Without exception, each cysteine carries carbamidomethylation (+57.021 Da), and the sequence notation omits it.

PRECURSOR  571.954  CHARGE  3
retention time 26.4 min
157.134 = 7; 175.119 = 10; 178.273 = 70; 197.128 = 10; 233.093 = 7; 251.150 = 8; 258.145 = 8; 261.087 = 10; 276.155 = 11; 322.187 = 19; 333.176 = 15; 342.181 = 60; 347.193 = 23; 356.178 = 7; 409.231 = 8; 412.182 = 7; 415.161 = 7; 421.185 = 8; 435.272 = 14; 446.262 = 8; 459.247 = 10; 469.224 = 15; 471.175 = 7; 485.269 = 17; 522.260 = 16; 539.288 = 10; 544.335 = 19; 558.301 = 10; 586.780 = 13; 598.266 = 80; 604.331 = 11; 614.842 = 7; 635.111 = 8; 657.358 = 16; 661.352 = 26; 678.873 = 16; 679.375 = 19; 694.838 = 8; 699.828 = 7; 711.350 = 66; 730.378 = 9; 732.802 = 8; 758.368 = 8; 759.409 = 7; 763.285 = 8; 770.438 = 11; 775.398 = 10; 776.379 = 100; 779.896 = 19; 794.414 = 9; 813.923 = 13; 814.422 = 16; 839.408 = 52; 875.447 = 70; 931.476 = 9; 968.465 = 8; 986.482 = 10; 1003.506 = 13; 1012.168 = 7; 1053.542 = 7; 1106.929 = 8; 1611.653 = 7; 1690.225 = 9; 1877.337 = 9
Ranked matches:
#1 AHLM[Oxidation]EIQVN[Deamidated]GGTVAEK (prob. 98%)
Calculated monoisotopic mass: 1712.8403 Da; Share of listed intensity explained: 48%; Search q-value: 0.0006; Measured neutral mass: 1712.840 Da; Order not shown by the fragments: A1-L3, G11-T12, E15-K16
Peaks accounted for:
157.134 = 7 unknown; 175.119 = 10 unknown; 178.273 = 70 unknown; 197.128 = 10 unknown; 233.093 = 7 unknown; 251.150 = 8 internal HL; 258.145 = 8 y_2-H2O; 261.087 = 10 unknown; 276.155 = 11 y_2; 322.187 = 19 b_3; 333.176 = 15 unknown; 342.181 = 60 unknown; 347.193 = 23 y_3; 356.178 = 7 b_6++; 409.231 = 8 unknown; 412.182 = 7 unknown; 415.161 = 7 unknown; 421.185 = 8 unknown; 435.272 = 14 unknown; 446.262 = 8 y_4; 459.247 = 10 unknown; 469.224 = 15 b_4; 471.175 = 7 unknown; 485.269 = 17 unknown; 522.260 = 16 unknown; 539.288 = 10 unknown; 544.335 = 19 unknown; 558.301 = 10 unknown; 586.780 = 13 unknown; 598.266 = 80 b_5; 604.331 = 11 y_6; 614.842 = 7 unknown; 635.111 = 8 unknown; 657.358 = 16 unknown; 661.352 = 26 y_7; 678.873 = 16 unknown; 679.375 = 19 unknown; 694.838 = 8 unknown; 699.828 = 7 unknown; 711.350 = 66 b_6; 730.378 = 9 unknown; 732.802 = 8 unknown; 758.368 = 8 y_8-H2O; 759.409 = 7 unknown; 763.285 = 8 unknown; 770.438 = 11 unknown; 775.398 = 10 unknown; 776.379 = 100 y_8; 779.896 = 19 unknown; 794.414 = 9 unknown; 813.923 = 13 unknown; 814.422 = 16 unknown; 839.408 = 52 b_7; 875.447 = 70 y_9; 931.476 = 9 unknown; 968.465 = 8 unknown; 986.482 = 10 y_10-NH3; 1003.506 = 13 y_10; 1012.168 = 7 unknown; 1053.542 = 7 unknown; 1106.929 = 8 unknown; 1611.653 = 7 unknown; 1690.225 = 9 unknown; 1877.337 = 9 unknown

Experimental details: The peptides result from digestion with trypsin. Which instrument? Orbitrap Fusion Lumos.